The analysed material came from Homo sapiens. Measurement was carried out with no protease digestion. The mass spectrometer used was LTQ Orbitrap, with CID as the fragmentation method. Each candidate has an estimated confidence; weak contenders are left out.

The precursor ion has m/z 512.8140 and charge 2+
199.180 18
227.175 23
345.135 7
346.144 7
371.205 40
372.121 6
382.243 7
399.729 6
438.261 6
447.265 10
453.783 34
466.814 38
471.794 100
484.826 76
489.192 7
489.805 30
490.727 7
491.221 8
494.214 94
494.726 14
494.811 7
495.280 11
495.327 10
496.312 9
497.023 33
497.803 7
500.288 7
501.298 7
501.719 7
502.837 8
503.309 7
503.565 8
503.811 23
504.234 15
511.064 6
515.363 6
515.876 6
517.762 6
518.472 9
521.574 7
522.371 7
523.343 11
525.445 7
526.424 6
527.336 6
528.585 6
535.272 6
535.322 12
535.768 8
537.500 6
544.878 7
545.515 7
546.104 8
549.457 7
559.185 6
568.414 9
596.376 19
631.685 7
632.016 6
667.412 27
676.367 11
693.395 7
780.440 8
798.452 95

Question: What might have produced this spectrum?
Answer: LLMATILHL
Confidence in the match: very strong, 99%

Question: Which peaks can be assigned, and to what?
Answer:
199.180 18 a2
227.175 23 b2
345.135 7 ?
346.144 7 ?
371.205 40 ?
372.121 6 ?
382.243 7 y3
399.729 6 y7²⁺
438.261 6 b8-H2O²⁺
447.265 10 b8²⁺
453.783 34 ?
466.814 38 ?
471.794 100 ?
484.826 76 ?
489.192 7 ?
489.805 30 ?
490.727 7 ?
491.221 8 ?
494.214 94 ?
494.726 14 ?
494.811 7 ?
495.280 11 ?
495.327 10 y4
496.312 9 ?
497.023 33 ?
497.803 7 ?
500.288 7 ?
501.298 7 ?
501.719 7 ?
502.837 8 ?
503.309 7 ?
503.565 8 ?
503.811 23 parent-H2O²⁺
504.234 15 ?
511.064 6 ?
515.363 6 ?
515.876 6 ?
517.762 6 ?
518.472 9 ?
521.574 7 ?
522.371 7 ?
523.343 11 ?
525.445 7 ?
526.424 6 ?
527.336 6 ?
528.585 6 ?
535.272 6 ?
535.322 12 ?
535.768 8 ?
537.500 6 ?
544.878 7 ?
545.515 7 ?
546.104 8 ?
549.457 7 ?
559.185 6 ?
568.414 9 ?
596.376 19 y5
631.685 7 ?
632.016 6 ?
667.412 27 y6
676.367 11 ?
693.395 7 ?
780.440 8 y7-H2O
798.452 95 y7